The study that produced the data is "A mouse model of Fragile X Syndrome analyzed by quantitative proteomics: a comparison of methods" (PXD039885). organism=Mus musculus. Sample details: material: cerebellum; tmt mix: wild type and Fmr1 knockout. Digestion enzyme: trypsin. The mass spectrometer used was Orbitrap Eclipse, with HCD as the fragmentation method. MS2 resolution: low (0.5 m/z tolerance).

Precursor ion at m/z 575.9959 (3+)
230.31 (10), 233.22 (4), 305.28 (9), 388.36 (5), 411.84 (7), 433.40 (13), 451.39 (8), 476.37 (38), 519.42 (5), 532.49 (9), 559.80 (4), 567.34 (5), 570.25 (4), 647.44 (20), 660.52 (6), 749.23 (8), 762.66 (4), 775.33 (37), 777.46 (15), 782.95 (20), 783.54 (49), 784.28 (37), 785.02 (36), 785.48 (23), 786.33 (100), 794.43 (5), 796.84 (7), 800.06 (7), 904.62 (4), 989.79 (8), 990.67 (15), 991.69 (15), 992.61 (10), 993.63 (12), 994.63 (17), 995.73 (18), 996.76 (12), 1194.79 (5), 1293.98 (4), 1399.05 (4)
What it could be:
1. (tmtpro)-QVQDESQRK(tmtpro)	very high
Modified residues: a TMTpro tag on the N-terminus and a TMTpro tag on K9
Monoisotopic mass: 1724.9666 Da
Intensity explained: 24%
Cleavages seen: 7 of 8
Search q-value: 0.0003
Taxon: Mus musculus
Precursor neutral mass: 1724.966 Da
Assigned peaks: {"b4^2": 388.36, "y4^2": 411.84, "b1": 433.40, "y1": 451.39, "y5^2": 476.37, "b2": 532.49, "p-H2O^3": 570.25, "y8^2": 647.44, "b3": 660.52, "b5": 904.62, "b6": 991.69, "b6 M+1": 992.61, "y7": 1194.79, "y8": 1293.98}